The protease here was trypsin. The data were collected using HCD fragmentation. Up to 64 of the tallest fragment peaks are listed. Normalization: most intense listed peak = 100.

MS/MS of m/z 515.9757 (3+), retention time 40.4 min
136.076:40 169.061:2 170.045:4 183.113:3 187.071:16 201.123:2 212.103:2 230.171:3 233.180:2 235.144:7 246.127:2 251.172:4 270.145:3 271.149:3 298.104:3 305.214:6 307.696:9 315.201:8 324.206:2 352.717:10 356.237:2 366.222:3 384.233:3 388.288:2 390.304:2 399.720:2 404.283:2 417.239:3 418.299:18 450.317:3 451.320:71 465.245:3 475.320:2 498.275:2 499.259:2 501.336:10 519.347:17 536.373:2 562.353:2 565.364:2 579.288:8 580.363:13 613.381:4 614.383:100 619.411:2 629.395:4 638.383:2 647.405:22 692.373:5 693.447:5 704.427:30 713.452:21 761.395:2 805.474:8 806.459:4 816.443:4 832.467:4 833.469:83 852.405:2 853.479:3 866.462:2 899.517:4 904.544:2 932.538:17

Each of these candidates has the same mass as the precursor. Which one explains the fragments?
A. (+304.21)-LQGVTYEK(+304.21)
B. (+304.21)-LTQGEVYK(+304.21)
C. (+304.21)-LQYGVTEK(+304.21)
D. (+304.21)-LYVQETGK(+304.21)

Which one? B, (+304.21)-LTQGEVYK(+304.21). Series b and y, matched ions: 3 for A, 11 for B, 3 for C and 2 for D.

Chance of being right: 0.99
Labelled peaks:
451.320 → y1
614.383 → y2
307.696 → y2++
713.452 → y3
899.517 → y5
418.299 → b1
519.347 → b2
647.405 → b3
704.427 → b4
833.469 → b5
932.538 → b6
501.336 → b2-H2O
629.395 → b3-H2O
816.443 → b5-NH3
390.304 → a1
619.411 → a3
805.474 → a5
904.544 → a6
169.061 → GE-H2O internal
187.071 → GE internal
136.076 → imm. Y
305.214 → tag ion